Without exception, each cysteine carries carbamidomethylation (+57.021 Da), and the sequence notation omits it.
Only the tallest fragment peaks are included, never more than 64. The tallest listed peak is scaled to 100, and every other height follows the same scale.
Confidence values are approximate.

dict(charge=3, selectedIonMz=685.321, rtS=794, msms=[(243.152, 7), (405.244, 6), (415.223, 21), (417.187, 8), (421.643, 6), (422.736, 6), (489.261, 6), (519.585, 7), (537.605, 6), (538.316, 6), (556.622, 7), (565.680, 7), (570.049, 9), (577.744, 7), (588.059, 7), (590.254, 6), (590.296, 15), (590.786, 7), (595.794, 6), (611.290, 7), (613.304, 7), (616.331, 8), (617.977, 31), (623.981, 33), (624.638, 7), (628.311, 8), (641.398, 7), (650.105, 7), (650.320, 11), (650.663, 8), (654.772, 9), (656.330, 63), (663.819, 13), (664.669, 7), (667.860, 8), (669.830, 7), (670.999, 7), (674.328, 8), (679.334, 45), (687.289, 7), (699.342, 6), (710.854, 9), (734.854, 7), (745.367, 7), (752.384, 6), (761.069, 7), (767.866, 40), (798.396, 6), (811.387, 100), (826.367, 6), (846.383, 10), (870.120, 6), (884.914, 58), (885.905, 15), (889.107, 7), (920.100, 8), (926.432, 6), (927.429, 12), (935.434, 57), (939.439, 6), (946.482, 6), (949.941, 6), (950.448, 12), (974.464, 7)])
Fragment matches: 846.383: y7, 974.464: y8, 616.331: y11++, 767.866: y14++, 811.387: y15++, 884.914: y16++, 935.434: y17++, 949.941: b18++, 699.342: y6-H2O, 926.432: y17-H2O++, 595.794: b12-H2O++, 679.334: p-H2O+++, 950.448: b18++ M+1
Leading candidate: SPTFSDSTSAVKEKTATCH
Confidence: 85%
Next best: none close
Molecular formula: C85H136N24O33S; Monoisotopic mass: 2052.9422 Da; Matched intensity: 41%; Bond coverage: 8 of 18; Protein match: Microtubule-associated protein 1B (MAP1B, P46821); Species: Homo sapiens; Neutral mass: 2052.941 Da; Peptide ends: one end was not made by the enzyme

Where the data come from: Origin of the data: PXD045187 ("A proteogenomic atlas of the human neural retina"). Organism: Homo sapiens. The sample: material: neural retina; clinical group: healthy (no visual impairment). Digestion: chymotrypsin. The peptides were measured on timsTOF Pro 2.